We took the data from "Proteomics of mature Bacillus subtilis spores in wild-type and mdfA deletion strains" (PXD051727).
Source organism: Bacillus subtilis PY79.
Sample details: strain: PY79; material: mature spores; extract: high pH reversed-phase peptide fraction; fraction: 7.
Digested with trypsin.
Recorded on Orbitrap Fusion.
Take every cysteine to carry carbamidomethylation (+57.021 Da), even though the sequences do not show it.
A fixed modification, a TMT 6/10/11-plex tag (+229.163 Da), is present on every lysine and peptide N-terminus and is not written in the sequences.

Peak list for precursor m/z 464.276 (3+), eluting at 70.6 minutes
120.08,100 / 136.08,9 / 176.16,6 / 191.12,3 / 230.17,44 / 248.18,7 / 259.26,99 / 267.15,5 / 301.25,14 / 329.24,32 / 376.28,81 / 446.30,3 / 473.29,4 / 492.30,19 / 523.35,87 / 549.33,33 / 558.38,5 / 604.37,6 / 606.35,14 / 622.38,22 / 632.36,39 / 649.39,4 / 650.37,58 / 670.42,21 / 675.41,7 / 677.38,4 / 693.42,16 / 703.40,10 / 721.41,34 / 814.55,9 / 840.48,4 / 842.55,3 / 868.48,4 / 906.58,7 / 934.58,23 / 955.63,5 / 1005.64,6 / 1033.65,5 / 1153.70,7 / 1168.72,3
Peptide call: VYGTAFFK
Est. probability: 0.99
Not ruled out: none close
Mods: only the fixed ones | Chemical formula: C63[13C]8H105N11[15N]2O15 | Bonds covered: 7 of 7 | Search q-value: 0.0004 | From protein: Threonine--tRNA ligase 1 (thrS, P18255) | Position in protein: 220-227 | Species: Bacillus subtilis | Neutral mass: 1389.806 Da | Residues the ladder does not order: none
Peak identities: 376.28 -> y(1) | 523.35 -> y(2) | 670.42 -> y(3) | 329.24 -> b(1) | 492.30 -> b(2) | 549.33 -> b(3) | 650.37 -> b(4) | 721.41 -> b(5) | 868.48 -> b(6) | 632.36 -> b(4)-18 | 703.40 -> b(5)-18 | 301.25 -> a(1) | 622.38 -> a(4) | 693.42 -> a(5) | 840.48 -> a(6) | 120.08 -> Imm-F | 136.08 -> Imm-Y | 230.17 -> cleaved tag